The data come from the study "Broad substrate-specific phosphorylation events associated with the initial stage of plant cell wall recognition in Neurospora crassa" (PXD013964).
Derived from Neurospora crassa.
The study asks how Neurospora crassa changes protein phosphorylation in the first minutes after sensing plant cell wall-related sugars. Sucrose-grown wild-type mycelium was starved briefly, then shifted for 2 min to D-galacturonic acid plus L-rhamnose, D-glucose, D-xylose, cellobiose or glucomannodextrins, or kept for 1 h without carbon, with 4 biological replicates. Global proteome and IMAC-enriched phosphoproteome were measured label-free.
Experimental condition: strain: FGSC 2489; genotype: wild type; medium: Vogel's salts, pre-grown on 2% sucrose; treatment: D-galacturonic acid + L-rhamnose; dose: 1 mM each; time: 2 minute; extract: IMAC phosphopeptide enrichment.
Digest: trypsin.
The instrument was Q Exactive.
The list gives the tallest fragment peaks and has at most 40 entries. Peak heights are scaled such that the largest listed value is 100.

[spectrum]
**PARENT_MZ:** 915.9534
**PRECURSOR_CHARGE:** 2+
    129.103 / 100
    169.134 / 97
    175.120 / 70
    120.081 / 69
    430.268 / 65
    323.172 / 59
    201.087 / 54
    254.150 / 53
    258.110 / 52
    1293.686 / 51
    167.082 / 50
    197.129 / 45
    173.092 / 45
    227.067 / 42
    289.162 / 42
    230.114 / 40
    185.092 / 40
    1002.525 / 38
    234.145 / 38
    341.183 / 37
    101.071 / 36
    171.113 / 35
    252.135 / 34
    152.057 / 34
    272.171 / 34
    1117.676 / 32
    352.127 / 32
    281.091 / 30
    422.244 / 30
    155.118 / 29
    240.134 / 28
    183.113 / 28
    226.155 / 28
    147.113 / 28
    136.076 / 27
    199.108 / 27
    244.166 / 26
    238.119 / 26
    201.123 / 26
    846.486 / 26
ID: S[Phospho]IASVSTATSPRPYVSK (highly likely)
Elemental formula: C76H128N21O29P | Calculated monoisotopic mass: 1829.8924 Da | Error: -0.1 ppm | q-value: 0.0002 | Taxon: Neurospora crassa | Observed mass: 1829.892 Da
Marked peaks: y1-H2O at 129.10; Imm-Y at 136.08; y1 at 147.11; b2-H3PO4 at 183.11; y2 at 234.15; b3-H3PO4 at 254.15; b2 at 281.09; b4-H3PO4 at 341.18; b3 at 352.13; y7 at 846.49; y12 at 1293.69